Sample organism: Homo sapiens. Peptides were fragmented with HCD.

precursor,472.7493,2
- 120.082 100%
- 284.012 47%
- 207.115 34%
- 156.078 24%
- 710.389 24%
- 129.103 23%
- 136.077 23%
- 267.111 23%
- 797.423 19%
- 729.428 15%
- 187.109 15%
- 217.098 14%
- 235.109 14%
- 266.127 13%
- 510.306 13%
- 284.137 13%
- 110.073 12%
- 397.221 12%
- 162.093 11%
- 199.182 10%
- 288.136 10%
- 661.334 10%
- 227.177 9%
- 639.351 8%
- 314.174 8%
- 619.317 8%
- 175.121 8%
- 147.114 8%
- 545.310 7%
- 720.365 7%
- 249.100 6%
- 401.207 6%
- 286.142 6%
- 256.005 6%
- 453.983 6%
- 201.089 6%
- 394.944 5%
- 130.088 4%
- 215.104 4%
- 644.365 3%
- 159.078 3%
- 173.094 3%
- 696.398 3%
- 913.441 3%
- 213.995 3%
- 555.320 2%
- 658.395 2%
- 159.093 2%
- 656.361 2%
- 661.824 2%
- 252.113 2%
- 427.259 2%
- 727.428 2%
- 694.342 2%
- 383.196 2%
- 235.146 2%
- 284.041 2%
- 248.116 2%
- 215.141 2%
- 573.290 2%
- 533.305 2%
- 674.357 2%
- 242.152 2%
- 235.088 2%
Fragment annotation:
* 156.078 = y1
* 284.137 = y2
* 397.221 = y3
* 510.306 = y4
* 639.351 = y5
* 710.389 = y6
* 797.423 = y7
* 235.109 = b2
* 266.127 = y2-H2O
* 267.111 = y2-NH3
* 217.098 = b2-H2O
* 288.136 = b3-H2O
* 207.115 = a2
* 159.078 = int(SA)
* 173.094 = int(AE-CO)
* 199.182 = int(LI-CO)
* 201.089 = int(AE)
* 227.177 = int(LI)
* 242.152 = int(IQ)
* 314.174 = int(AEL)
* 401.207 = int(SAEL)
* 427.259 = int(AELI)
* 110.073 = immonium H
* 120.082 = immonium F
Sequence: FSAELIQH
Posterior probability: 99%
Not ruled out: none found
Molecular formula: C43H65N11O13 | Mass error: +8.2 ppm | Bond coverage: 7 of 7 | Organism: Homo sapiens | Neutral mass: 943.484 Da | Residues the ladder does not order: none